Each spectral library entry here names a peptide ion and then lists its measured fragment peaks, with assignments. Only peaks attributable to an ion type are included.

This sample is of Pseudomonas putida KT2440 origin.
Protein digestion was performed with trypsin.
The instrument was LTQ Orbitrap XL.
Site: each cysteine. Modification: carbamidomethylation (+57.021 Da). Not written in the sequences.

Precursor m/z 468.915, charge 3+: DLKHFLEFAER
102.055	2	immonium E
110.071	11	immonium H
120.081	100	immonium F
175.119	27	y1
201.123	37	a2
304.160	7	y2
375.198	27	y3
476.260	17	b4-H2O
494.269	8	b4
522.265	50	y4
524.765	6	y8 2+
633.299	6	y5-H2O
641.340	14	b5
651.306	48	y5
764.396	14	y6
911.452	2	y7
Probability correct: 99%